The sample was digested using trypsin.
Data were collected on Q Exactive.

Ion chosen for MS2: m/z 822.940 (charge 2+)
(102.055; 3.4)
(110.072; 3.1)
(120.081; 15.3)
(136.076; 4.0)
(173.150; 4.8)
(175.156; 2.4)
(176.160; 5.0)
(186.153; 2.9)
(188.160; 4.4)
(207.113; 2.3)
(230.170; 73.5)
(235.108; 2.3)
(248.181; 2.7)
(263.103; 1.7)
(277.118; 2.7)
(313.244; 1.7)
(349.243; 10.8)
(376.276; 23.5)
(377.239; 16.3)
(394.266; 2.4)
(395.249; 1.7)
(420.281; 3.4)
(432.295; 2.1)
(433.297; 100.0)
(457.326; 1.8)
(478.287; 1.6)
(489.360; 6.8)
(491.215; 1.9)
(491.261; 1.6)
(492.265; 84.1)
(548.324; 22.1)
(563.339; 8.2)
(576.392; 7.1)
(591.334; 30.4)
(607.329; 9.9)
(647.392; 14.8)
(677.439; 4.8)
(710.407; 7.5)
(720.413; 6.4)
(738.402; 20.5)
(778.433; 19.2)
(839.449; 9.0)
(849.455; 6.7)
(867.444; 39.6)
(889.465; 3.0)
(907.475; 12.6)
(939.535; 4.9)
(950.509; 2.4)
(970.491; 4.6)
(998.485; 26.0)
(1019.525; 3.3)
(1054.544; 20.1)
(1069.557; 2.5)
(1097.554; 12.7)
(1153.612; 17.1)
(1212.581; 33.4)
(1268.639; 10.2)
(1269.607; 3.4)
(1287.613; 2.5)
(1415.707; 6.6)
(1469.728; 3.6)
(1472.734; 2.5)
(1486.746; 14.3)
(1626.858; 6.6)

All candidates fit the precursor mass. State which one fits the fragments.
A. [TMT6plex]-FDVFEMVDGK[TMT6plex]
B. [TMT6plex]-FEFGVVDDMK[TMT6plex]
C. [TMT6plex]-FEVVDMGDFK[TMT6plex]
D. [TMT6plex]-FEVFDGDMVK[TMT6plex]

Choice A ([TMT6plex]-FDVFEMVDGK[TMT6plex]). For the b and y ions, the match counts are 18 for A, 4 for B, 4 for C and 6 for D.

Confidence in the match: very high, 99%
Identified fragments: y1 = 376.276; y2 = 433.297; y3 = 548.324; y4 = 647.392; y5 = 778.433; y6 = 907.475; y7 = 1054.544; y8 = 1153.612; y9 = 1268.639; b1 = 377.239; b2 = 492.265; b3 = 591.334; b4 = 738.402; b5 = 867.444; b6 = 998.485; b7 = 1097.554; b8 = 1212.581; b9 = 1269.607; y6-H2O = 889.465; a1 = 349.243; a3 = 563.339; a4 = 710.407; a5 = 839.449; a6 = 970.491; a7 = 1069.557; internal FE = 277.118; internal DVFE = 491.215; imm(E) = 102.055; imm(F) = 120.081; cleaved tag = 230.170